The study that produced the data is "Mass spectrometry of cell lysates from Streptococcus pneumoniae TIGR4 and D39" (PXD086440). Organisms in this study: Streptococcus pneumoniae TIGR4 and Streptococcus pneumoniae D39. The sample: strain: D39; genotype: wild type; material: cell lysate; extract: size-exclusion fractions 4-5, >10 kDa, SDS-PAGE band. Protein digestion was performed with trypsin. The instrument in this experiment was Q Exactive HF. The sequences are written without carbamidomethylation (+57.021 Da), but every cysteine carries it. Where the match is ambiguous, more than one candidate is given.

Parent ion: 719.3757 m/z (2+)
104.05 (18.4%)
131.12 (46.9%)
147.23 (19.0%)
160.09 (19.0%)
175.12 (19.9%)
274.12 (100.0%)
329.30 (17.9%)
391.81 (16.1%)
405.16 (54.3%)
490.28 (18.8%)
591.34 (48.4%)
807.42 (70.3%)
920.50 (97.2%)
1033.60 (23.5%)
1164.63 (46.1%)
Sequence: LCMLLTDTTTIR, probability 99%
Chemical formula: C60H108N16O20S2 | Calculated mass: 1436.7367 Da | Error: +0.1 ppm | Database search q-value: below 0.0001 | Protein: Lysine--tRNA ligase (lysS, Q04LI2) | Organism: Streptococcus pneumoniae
Assignments: 104.05 = immonium M; 175.12 = y1; 274.12 = b2; 405.16 = b3; 591.34 = y5; 807.42 = y7; 920.50 = y8; 1033.60 = y9; 1164.63 = y10